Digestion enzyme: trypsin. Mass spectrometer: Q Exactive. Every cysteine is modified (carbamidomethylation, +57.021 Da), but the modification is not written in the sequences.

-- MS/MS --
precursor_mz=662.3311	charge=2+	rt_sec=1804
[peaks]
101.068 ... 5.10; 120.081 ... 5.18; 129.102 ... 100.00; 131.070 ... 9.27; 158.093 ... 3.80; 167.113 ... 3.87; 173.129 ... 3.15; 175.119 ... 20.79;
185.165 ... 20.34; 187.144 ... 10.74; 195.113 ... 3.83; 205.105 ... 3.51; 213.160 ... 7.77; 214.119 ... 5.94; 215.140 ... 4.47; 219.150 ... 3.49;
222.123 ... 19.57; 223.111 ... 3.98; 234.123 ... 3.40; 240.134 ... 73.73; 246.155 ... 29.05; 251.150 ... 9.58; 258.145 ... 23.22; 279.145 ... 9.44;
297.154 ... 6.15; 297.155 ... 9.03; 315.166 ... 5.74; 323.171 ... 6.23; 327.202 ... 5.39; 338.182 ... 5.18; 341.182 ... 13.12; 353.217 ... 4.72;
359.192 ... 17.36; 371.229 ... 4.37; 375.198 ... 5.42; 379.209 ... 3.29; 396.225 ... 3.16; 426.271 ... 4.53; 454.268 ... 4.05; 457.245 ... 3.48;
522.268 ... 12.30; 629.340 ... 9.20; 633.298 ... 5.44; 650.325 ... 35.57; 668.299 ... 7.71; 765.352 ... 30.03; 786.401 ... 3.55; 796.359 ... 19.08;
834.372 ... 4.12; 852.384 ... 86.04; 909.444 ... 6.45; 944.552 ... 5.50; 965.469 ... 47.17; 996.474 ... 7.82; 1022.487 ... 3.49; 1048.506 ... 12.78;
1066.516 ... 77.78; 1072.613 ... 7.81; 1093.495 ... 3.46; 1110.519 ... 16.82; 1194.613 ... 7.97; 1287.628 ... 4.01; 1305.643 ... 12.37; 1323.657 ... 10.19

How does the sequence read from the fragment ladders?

Neutral mass 1322.648 Da (precursor m/z 662.3311, 2+).

From a start of water plus a proton (19.018), the y ions read from the C-terminal end:
y1 175.119: +156.101 = R
y2 246.155: +71.036 = A
y3 375.198: +129.043 = E
y4 522.268: +147.070 = F
y5 650.325: +128.057 = Q
y6 765.352: +115.027 = D
y7 852.384: +87.032 = S
y8 965.469: +113.085 = L/I
y9 1066.516: +101.047 = T
y10 1194.613: +128.097 = K
From the final y ion to the whole peptide (MH+): 129.04 = E

b series, read from the N-terminus, starting from a proton (1.007):
b2 258.145: +257.138 = possibly E + K, or R + T
b3 359.192: +101.047 = T

Peptide matched to the spectrum: EKTLSDQFEAR, computed mass 1322.647 Da. The ladders do not distinguish L from I.

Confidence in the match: firm
Peak assignments:
120.081 imm F
158.093 y1-NH3
175.119 y1
187.144 int. TL-CO
215.140 int. TL
240.134 b2-H2O
246.155 y2
258.145 b2
341.182 b3-H2O
359.192 b3
375.198 y3
454.268 b4-H2O
522.268 y4
633.298 y5-NH3
650.325 y5
765.352 y6
834.372 y7-H2O
852.384 y7
965.469 y8
1048.506 y9-H2O
1066.516 y9
1194.613 y10
1323.657 prec
Another precursor seems to contribute: VINSIQNSEYR/2 at m/z 661.84, with b2 213.160, b3 327.202, y2 338.182, y5 668.299, y6 796.359, y7 909.444, y8 996.474, y9 1110.519